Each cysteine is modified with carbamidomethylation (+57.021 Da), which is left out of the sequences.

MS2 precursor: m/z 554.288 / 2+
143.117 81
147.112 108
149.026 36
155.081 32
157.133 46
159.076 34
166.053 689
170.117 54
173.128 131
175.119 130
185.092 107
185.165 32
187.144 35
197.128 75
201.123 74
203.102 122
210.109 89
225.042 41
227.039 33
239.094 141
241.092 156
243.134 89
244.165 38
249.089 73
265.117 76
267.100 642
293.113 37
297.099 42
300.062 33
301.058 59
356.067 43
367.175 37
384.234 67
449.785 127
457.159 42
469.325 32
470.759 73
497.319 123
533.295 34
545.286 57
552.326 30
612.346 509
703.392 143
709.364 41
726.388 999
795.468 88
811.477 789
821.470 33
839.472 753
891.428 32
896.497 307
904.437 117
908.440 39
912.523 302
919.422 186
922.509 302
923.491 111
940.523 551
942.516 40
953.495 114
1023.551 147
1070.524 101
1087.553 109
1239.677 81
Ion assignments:
  147.112 y1
  533.295 y5
  703.392 y7
  953.495 y9
  155.081 b2
  545.286 p-18^2
Putative peptide: GPSYGLSAEVK (prob. 90%)
Modified residues: none | Formula: C49H78N12O17 | Theoretical neutral mass: 1106.5608 Da | Share of listed intensity explained: 5% | Measured neutral mass: 1106.561 Da

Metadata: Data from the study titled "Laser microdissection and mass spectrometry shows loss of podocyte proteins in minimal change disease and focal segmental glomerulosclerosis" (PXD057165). The sample under study is from Homo sapiens. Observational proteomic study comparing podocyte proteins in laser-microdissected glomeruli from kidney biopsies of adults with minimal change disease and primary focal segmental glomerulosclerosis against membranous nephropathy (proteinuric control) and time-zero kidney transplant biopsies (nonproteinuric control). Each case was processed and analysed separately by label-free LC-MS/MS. Recorded for this sample: material: kidney glomeruli (laser-microdissected, FFPE biopsy); clinical group: control (time zero kidney transplant). The proteins had been digested by trypsin. The instrument in this experiment was Q Exactive.